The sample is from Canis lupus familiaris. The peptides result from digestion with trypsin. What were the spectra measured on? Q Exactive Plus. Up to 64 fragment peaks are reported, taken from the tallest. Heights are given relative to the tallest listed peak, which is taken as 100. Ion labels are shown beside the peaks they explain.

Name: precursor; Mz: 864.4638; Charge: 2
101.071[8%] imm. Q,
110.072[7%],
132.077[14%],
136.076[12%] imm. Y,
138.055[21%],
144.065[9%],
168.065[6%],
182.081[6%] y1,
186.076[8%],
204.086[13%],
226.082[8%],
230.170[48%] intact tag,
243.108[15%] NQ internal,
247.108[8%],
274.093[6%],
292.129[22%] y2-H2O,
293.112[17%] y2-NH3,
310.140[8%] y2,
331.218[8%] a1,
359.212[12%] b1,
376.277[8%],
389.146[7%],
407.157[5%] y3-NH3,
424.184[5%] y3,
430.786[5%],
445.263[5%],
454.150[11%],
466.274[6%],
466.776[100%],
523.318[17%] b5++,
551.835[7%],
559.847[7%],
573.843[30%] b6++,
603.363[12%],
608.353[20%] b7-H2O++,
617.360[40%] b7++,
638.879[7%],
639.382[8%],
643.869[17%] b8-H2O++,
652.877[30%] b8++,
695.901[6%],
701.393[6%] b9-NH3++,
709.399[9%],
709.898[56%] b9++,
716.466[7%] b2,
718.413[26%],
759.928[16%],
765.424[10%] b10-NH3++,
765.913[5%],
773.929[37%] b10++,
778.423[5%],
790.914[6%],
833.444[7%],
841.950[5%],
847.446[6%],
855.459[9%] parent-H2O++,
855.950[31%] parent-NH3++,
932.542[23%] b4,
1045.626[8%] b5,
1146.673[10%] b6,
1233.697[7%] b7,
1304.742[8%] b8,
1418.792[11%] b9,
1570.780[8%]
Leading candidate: (tmt)-EK(tmt)TDLTSANQY
Posterior probability: 0.99
Could also be: none in contention
Molecular formula: C69[13C]8H124N16[15N]2O26
Calculated monoisotopic mass: 1726.9143 Da
Share of listed intensity explained: 59%
Species: Canis lupus
Neutral mass: 1726.913 Da
Cleavage: one end was not made by the enzyme
Residues the ladder does not order: T3-D4